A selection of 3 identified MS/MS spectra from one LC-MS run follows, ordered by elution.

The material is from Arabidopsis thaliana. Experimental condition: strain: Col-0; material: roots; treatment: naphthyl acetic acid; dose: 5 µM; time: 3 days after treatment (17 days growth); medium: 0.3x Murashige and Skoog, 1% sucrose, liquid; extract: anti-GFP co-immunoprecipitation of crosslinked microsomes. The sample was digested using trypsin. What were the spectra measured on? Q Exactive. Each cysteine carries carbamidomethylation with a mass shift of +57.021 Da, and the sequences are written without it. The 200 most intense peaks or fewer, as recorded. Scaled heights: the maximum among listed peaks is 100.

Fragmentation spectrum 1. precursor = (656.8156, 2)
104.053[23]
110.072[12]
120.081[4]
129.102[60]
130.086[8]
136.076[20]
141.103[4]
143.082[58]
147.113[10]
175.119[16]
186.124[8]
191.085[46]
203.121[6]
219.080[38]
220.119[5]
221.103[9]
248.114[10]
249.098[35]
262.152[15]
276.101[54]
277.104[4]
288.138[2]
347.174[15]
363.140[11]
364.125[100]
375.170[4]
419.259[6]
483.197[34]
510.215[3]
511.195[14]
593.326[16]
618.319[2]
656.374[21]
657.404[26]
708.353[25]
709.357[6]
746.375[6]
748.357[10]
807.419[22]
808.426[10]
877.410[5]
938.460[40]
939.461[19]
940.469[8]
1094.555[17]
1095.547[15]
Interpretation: SMGVMVDSSSGKK
Reliability: 0.99
Not ruled out: -
Ions assigned: {"129.102": "y1-H2O", "276.101": "b3", "191.085": "a2", "938.460": "y9", "219.080": "b2", "708.353": "y7", "104.053": "immonium M", "807.419": "y8", "939.461": "y9 isotope", "1094.555": "y11", "593.326": "y6", "347.174": "a4", "808.426": "y8 isotope", "147.113": "y1", "130.086": "y1-NH3", "940.469": "y9 2nd isotope", "709.357": "y7 isotope", "419.259": "y4", "277.104": "b3 isotope", "375.170": "b4", "288.138": "internal-MGV"}

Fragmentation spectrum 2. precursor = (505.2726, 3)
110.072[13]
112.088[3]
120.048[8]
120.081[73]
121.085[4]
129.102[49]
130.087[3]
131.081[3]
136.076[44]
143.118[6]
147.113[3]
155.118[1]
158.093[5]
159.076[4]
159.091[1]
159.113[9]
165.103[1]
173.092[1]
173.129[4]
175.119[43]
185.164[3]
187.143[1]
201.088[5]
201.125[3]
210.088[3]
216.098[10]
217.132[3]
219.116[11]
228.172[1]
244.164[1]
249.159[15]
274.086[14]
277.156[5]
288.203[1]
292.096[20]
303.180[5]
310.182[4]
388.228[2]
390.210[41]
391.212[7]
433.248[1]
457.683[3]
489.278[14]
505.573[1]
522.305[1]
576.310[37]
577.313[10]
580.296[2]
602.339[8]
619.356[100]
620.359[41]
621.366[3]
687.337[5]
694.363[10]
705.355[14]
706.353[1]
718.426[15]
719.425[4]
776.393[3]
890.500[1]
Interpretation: VKYLFSAESVSQR
Reliability: 0.99
Not ruled out: -
From protein: V-type proton ATPase subunit F (VHA-F, Q9ZQX4)
Position in protein: 116-128
Ions assigned: {"120.081": "immonium F", "136.076": "immonium Y", "175.119": "y1", "390.210": "y3", "576.310": "y5", "249.159": "internal-YL-CO", "705.355": "y6", "489.278": "y4", "216.098": "internal-SQ", "577.313": "y5 isotope", "391.212": "y3 isotope", "158.093": "y1-NH3", "277.156": "internal-YL", "687.337": "y6-H2O", "303.180": "y2", "201.088": "internal-AE", "159.076": "internal-SA", "121.085": "immonium F isotope", "131.081": "internal-SA-CO", "112.088": "immonium R-NH3", "776.393": "y7", "173.092": "internal-AE-CO", "706.353": "y6 isotope", "228.172": "b2"}

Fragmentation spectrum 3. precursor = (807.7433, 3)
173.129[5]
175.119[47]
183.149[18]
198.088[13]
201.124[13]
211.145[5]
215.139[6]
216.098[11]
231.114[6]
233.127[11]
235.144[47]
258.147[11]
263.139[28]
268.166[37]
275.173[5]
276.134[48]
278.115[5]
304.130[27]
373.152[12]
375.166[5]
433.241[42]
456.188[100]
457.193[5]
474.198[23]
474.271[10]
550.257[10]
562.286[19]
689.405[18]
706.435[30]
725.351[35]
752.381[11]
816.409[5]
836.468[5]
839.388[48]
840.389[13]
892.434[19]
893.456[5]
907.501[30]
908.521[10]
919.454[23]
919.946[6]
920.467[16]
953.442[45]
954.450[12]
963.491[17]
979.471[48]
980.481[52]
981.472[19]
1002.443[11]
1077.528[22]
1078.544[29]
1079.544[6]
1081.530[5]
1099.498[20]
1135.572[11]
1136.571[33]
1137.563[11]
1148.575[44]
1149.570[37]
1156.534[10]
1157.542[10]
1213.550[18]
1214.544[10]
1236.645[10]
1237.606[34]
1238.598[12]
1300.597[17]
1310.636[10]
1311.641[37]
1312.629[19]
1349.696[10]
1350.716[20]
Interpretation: GKYNLLFALTSGGPYNYEGTQK
Reliability: 0.99
Not ruled out: -
Ions assigned: {"839.388": "y7", "433.241": "y4", "725.351": "y6", "907.501": "b8", "1099.498": "y9", "562.286": "y5", "1213.550": "y11", "689.405": "b6", "1300.597": "y12", "840.389": "y7 isotope", "1002.443": "y8", "258.147": "y2-NH3", "1156.534": "y10", "1214.544": "y11 isotope", "1157.542": "y10 isotope", "550.257": "y9++", "375.166": "internal-PYN", "836.468": "b7", "275.173": "y2"}